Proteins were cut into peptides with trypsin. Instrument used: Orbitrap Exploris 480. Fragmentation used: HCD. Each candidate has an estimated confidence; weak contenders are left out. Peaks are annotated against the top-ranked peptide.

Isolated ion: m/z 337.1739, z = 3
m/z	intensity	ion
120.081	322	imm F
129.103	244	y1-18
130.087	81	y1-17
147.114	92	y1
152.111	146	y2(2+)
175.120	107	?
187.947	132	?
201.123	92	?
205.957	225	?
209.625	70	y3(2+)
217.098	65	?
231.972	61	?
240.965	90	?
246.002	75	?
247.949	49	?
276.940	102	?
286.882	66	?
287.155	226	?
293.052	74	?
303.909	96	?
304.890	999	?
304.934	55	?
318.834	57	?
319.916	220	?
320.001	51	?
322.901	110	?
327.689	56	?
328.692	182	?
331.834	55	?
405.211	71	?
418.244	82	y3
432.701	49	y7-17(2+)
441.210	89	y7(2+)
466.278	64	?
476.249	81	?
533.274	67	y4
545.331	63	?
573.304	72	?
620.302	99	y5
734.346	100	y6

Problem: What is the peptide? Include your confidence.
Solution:
- KFNSDDRK (0.99)

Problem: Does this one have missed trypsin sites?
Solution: 2: after K1 and R7.

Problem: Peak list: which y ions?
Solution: y1, y2, y3, y4, y5, y6 and y7.